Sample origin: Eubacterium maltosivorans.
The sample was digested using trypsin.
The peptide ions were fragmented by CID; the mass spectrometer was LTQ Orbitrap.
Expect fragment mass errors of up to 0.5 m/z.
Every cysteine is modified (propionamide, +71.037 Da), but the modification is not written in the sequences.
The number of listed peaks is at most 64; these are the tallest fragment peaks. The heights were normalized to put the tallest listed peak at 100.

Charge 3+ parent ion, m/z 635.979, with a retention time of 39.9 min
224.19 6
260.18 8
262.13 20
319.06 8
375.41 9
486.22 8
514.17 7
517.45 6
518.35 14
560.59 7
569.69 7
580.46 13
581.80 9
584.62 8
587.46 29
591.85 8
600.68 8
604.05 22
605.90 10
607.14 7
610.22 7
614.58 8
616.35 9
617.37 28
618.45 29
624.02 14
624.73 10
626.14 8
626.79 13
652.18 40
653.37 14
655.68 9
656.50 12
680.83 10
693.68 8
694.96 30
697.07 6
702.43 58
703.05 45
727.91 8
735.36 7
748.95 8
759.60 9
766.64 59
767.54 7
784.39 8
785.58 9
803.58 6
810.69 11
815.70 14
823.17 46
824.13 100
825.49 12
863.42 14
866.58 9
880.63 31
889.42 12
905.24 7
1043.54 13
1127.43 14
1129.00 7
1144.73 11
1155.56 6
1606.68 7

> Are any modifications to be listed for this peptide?
No reportable modification.

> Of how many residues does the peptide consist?
16 residues in total.

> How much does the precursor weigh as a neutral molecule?
Computed: 1904.915 Da. Method: (m/z − 1.00728) × 3.

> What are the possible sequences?
FNLKTPGREDDDEEIK
P(correct): 99%

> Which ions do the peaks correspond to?
260.18: y2 +IK, 518.35: y4 +EE, 863.42: y7 +DDD, 652.18: y11++, 702.43: y12++ +T, 766.64: y13++ +K, 823.17: y14++ +L, 262.13: b2 +FN, 1043.54: b9, 694.96: b12++ +DDD, 759.60: b13++ +E, 824.13: b14++ +E, 880.63: b15++ +I, 616.35: y5-NH3, 486.22: b4-NH3

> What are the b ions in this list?
b2, b9, b12, b13, b14 and b15.

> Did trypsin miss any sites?
2; cleavage was missed after K4 and R8.

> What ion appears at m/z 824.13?
For m/z 824.13, the assignment is b14++: the first 14 residues (FNLKTPGREDDDEE), charge 2+.

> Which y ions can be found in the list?
y2, y4, y7, y11, y12, y13 and y14.